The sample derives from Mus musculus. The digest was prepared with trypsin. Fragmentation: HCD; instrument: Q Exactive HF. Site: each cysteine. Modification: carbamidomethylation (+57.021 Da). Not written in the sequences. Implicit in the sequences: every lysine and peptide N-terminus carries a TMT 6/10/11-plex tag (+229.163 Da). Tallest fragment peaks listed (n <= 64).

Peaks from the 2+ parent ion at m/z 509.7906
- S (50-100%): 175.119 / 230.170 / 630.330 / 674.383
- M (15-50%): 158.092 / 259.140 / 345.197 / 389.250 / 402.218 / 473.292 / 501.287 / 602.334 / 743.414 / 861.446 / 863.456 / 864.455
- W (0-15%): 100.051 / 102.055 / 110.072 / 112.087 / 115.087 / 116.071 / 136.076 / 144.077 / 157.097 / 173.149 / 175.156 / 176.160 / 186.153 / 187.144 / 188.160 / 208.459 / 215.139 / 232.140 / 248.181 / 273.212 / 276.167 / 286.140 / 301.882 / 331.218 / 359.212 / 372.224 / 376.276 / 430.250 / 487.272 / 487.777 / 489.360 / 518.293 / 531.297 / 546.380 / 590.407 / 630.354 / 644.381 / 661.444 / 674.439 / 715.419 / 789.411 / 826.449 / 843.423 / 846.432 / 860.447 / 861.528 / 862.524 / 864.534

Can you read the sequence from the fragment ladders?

Since the precursor at m/z 509.7906 has charge 2+, its neutral mass is 1017.567 Da.

y series, reading in from the C-terminus, initial value water plus a proton (19.018):
y1 175.119: +156.101 = R
y2 276.167: +101.048 = T
y3 389.250: +113.083 = L/I
y4 518.293: +129.043 = E
y 674.383: +156.090 = a gap that fits R, or G + V (order open)
From the last y ion up to MH+: 344.19 = D with the terminal +229.16

b series, N-terminal end first, starting from the mass of a proton (1.007):
b1 345.197: +344.190 = D with the terminal +229.16
b2 402.218: +57.021 = G
b3 501.287: +99.069 = V
b4 630.330: +129.043 = E
b5 743.414: +113.084 = L/I
Mass difference, last b ion to MH+ minus H2O: 257.15 = a gap that fits R + T (order open)

DGVELTR matches; calculated mass 1017.566 Da. Caveat: nothing in these steps tells L from I.

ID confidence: 0.99
Marked peaks: {"175.119": "y(1)", "276.167": "y(2)", "389.250": "y(3)", "518.293": "y(4)", "674.383": "y(6)", "345.197": "b(1)", "402.218": "b(2)", "501.287": "b(3)", "630.330": "b(4)", "743.414": "b(5)", "158.092": "y(1)-NH3", "259.140": "y(2)-NH3", "372.224": "y(3)-NH3", "826.449": "b(6)-H2O", "473.292": "a(3)", "602.334": "a(4)", "715.419": "a(5)", "157.097": "int(GV)", "187.144": "int(LT-CO)", "215.139": "int(LT)", "286.140": "int(GVE)", "102.055": "imm E", "112.087": "imm R-NH3", "230.170": "cleaved tag"}